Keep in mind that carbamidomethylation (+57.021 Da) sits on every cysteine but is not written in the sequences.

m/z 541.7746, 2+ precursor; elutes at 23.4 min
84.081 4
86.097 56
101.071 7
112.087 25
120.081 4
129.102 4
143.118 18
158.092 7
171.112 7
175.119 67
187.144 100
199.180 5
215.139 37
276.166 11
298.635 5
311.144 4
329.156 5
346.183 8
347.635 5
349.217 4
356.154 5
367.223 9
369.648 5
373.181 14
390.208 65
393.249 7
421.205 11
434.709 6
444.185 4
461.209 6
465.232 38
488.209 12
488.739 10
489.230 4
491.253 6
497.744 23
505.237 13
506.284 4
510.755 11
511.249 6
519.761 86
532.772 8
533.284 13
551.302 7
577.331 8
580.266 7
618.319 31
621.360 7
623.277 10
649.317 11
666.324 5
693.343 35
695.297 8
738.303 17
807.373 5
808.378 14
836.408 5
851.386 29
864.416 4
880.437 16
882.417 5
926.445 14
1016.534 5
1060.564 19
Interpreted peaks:
175.119 y1
926.445 y7
373.181 b3
158.092 y1-NH3
693.343 y5-NH3
807.373 y6-H2O
808.378 y6-NH3
356.154 b3-NH3
532.772 p-H2O^2
86.097 imm. L/I
101.071 imm. Q
112.087 imm. R-NH3
120.081 imm. F
Rank 1: RTDQM[+15.9949]FLR (confidence 90%)
Mods: oxidation on M5
Formula: C45H75N15O14S
Monoisotopic mass: 1081.5339 Da
Precursor mass error: +0.7 ppm
Explained intensity: 26%

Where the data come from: The protein sample was treated with trypsin for digestion. Spectra were recorded on Q Exactive HF using HCD fragmentation.